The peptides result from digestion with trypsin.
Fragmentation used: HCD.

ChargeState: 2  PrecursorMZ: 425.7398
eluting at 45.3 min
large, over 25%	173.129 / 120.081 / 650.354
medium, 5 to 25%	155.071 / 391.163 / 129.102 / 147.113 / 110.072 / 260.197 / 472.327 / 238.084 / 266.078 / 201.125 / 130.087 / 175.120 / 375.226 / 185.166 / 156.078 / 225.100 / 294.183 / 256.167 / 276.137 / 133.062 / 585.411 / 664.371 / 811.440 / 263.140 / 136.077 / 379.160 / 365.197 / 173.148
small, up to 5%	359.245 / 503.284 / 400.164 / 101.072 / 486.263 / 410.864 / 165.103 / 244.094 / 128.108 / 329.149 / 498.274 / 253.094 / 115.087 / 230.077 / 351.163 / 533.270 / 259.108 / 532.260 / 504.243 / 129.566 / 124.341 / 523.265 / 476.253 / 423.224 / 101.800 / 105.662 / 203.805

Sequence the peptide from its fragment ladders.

Neutral mass 849.465 Da (precursor m/z 425.7398, 2+).

With water plus a proton (19.018) as the starting point, the y ladder from the C-terminus reads:
y1 147.113: +128.095 = K
y2 260.197: +113.084 = L/I
y3 375.226: +115.029 = D
y4 503.284: +128.058 = Q
y5 650.354: +147.070 = F
Remainder from the last y ion to MH+: 200.12 = possibly L/I + S, or T + V (order not shown)

The b series goes from the N-terminus, and its starting value is a proton (1.007):
b2 201.125: +200.118 = possibly L/I + S, or T + V (order not shown)
b4 476.253: +275.128 = possibly F + Q, or K + M(+15.99) (order not shown)
Going from the last b ion to the whole peptide (MH+ minus water): 356.21 = a stretch of undetermined residues

The steps fix [200.118]FQDLK, where a mass stands for residues that they leave open. L is written for L/I.

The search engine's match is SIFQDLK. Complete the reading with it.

SI weighs 200.116, for the gap of 200.118.
The whole peptide comes to 849.460 Da, against 849.465 measured.

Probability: 0.99
Interpreted peaks:
- 147.11: y1
- 260.20: y2
- 375.23: y3
- 503.28: y4
- 650.35: y5
- 201.13: b2
- 476.25: b4
- 129.10: y1-H2O
- 130.09: y1-NH3
- 486.26: y4-NH3
- 173.13: a2
- 244.09: internal QD
- 276.14: internal FQ
- 391.16: internal FQD
- 101.07: Imm-Q
- 120.08: Imm-F